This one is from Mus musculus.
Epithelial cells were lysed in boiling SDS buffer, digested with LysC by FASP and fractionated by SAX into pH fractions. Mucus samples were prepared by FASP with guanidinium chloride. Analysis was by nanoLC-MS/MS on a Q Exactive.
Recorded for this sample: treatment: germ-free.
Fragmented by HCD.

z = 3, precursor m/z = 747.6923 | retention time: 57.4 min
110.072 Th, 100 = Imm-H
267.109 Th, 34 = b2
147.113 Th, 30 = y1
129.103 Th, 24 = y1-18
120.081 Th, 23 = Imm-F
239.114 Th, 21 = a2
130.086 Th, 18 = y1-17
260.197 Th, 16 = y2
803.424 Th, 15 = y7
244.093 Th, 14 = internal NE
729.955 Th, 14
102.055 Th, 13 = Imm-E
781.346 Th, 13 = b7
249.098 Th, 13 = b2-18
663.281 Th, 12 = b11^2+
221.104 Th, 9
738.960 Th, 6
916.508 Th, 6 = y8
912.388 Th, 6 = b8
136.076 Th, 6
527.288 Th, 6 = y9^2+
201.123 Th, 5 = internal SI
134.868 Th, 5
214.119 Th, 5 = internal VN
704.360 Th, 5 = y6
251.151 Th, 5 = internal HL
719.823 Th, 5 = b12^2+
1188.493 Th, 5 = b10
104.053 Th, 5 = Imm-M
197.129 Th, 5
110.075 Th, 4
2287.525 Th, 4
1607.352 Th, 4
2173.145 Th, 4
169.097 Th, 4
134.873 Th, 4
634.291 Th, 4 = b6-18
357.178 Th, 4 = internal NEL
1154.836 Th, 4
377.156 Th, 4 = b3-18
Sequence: HEQGSIEMFEHLVNSNELK (prob. 0.99)
Chemical formula: C96H149N27O33S
Precursor error: +0.8 ppm
Explained intensity: 85%
Cleavages seen: 9 of 18
Protein match: Deoxynucleoside triphosphate triphosphohydrolase SAMHD1 (Samhd1, Q60710)
Protein positions: 265-283
Species: Mus musculus
Measured neutral mass: 2240.055 Da
Order not shown by the fragments: H1-E2, Q3-E7, F9-E10, N14-E17